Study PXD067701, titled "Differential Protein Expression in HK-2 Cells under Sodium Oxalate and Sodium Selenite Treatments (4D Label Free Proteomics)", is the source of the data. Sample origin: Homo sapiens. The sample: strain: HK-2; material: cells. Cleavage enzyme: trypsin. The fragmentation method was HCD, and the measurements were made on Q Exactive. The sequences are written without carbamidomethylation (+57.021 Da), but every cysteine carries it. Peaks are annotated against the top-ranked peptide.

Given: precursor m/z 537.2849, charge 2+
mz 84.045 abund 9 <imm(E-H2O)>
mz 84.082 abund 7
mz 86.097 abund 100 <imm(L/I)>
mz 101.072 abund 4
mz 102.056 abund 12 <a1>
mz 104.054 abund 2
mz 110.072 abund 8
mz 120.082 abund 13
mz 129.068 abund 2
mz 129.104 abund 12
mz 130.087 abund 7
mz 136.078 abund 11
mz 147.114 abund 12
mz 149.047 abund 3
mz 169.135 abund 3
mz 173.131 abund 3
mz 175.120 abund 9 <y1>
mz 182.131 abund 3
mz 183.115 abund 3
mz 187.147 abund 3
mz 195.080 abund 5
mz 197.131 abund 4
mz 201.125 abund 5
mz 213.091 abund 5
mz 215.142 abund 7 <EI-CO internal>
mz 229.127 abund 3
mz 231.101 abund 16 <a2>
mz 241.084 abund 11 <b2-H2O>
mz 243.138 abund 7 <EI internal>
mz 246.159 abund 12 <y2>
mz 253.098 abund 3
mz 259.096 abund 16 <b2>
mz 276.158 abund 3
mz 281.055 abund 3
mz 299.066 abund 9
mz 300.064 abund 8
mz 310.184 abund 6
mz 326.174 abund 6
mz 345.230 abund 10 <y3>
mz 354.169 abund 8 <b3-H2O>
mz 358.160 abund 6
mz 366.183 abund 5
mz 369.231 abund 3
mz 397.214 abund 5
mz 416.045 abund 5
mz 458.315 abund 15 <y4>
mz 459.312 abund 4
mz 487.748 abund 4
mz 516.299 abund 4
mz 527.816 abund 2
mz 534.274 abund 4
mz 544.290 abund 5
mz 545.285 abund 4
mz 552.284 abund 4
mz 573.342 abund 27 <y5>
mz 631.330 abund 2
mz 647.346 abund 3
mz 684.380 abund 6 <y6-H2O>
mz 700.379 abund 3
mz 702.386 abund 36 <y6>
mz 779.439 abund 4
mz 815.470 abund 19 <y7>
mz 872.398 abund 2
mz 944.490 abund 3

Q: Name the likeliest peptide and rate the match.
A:
* EEIEDLVAR, probability 99%

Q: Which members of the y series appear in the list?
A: y1, y2, y3, y4, y5, y6 and y7.

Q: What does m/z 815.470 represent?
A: It is y7 at m/z 815.470: the last 7 residues (IEDLVAR), charge 1+.

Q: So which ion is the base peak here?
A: Assignment for m/z 86.097: imm(L/I), i.e. the immonium ion of leucine or isoleucine.